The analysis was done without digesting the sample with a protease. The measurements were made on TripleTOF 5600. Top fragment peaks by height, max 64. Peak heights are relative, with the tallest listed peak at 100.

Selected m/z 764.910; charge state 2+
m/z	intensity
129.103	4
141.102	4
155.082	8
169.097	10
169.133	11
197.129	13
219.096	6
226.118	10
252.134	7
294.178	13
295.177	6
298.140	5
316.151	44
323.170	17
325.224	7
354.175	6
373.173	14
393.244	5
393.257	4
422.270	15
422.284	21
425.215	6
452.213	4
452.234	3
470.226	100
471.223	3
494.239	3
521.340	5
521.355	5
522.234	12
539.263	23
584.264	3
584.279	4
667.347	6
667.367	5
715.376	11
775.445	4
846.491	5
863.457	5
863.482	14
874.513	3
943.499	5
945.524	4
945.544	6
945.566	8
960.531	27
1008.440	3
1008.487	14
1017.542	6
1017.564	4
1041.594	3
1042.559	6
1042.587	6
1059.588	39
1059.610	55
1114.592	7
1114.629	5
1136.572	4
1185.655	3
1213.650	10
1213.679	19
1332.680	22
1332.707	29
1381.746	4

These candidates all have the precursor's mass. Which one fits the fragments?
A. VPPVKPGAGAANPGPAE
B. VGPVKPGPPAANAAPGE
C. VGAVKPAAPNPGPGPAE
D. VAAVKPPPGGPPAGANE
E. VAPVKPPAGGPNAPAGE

Pick A, VPPVKPGAGAANPGPAE. A count of matched b and y ions gives 18 for A, 3 for B, 8 for C, 3 for D and 4 for E.

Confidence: very high, 99%
Interpreted peaks:
| m/z | ion |
|---|---|
| 141.102 | int(PA-CO) |
| 155.082 | int(PG) |
| 169.097 | int(PA) |
| 169.133 | a2 |
| 197.129 | b2 |
| 219.096 | y2 |
| 226.118 | int(PGA) |
| 252.134 | int(PGP) |
| 294.178 | b3 |
| 298.140 | y3-H2O |
| 316.151 | y3 |
| 323.170 | int(PGPA) |
| 325.224 | int(PVK) |
| 354.175 | int(AANP) |
| 373.173 | y4 |
| 393.244 | b4 |
| 425.215 | int(PGAGAA) |
| 452.213 | y5-H2O |
| 470.226 | y5 |
| 521.340 | b5 |
| 584.264 | y6 |
| 715.376 | y16++ |
| 874.513 | b10 |
| 945.544 | b11 |
| 1008.487 | y12 |
| 1041.594 | b12-H2O |
| 1042.559 | b12-NH3 |
| 1059.588 | b12 |
| 1136.572 | y13 |
| 1213.679 | b14 |
| 1332.680 | y15 |
| 1381.746 | b16 |